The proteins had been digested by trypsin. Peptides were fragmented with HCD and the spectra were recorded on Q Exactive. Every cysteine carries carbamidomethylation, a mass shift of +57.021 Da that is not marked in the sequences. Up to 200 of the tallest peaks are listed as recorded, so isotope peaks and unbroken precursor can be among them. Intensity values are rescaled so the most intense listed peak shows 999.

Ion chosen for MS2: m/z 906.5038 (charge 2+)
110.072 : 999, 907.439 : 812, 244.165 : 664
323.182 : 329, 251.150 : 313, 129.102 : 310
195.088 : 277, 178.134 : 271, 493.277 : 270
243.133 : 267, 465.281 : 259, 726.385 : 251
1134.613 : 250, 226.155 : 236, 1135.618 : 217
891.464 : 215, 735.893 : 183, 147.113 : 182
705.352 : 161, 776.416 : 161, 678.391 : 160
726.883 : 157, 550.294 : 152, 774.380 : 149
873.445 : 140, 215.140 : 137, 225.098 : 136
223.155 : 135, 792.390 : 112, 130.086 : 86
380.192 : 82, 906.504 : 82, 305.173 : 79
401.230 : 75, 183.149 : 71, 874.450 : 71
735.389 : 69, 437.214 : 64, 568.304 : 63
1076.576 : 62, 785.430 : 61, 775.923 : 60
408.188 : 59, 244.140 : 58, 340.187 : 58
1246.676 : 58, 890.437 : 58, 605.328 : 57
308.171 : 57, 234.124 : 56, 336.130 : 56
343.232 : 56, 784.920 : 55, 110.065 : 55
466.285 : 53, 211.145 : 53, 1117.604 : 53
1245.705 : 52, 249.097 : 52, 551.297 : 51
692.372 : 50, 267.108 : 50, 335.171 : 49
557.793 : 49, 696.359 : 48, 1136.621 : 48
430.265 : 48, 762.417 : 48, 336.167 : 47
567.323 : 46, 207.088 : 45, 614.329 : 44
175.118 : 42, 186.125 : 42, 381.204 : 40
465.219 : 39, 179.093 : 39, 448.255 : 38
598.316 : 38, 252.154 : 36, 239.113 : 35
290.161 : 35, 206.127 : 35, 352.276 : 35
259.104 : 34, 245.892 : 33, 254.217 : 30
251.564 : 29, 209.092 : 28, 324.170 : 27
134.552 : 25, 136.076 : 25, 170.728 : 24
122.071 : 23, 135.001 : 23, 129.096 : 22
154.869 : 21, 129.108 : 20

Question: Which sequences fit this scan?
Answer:
1. IELHGKPIEVEHSVPK	0.99

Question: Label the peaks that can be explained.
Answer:
110.072 → imm H
129.102 → y1-H2O
130.086 → y1-NH3
147.113 → y1
183.149 → PI-CO internal
186.125 → GK internal
195.088 → HG internal
207.088 → HS-H2O internal
211.145 → PI internal
215.140 → a2
223.155 → LH-CO internal
225.098 → HS internal
226.155 → y2-H2O
239.113 → EH-CO internal
243.133 → b2
244.165 → y2
249.097 → EH-H2O internal
251.150 → LH internal
252.154 → LH internal+i
267.108 → EH internal
308.171 → LHG internal
323.182 → HGK internal
340.187 → PIE internal
343.232 → y3
380.192 → ELH internal
430.265 → y4
437.214 → ELHG internal
465.281 → a4
466.285 → a4+i
493.277 → b4
550.294 → b5
551.297 → b5+i
567.323 → y5
678.391 → b6
696.359 → y6
705.352 → PIEVEH internal
726.385 → b13-H2O^2
726.883 → b13-H2O^2+i
735.389 → b13^2
775.923 → b14-H2O^2
776.416 → b14-NH3^2
784.920 → b14^2
906.504 → prec^2
1134.613 → y10
1135.618 → y10+i
1136.621 → y10+2i

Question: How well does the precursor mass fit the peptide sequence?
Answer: The error is -0.6 ppm relative to the theoretical m/z of 906.5043.

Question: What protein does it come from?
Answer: Insulin-like growth factor 2 mRNA-binding protein 3 (IGF2BP3, O00425), residues 61 to 76.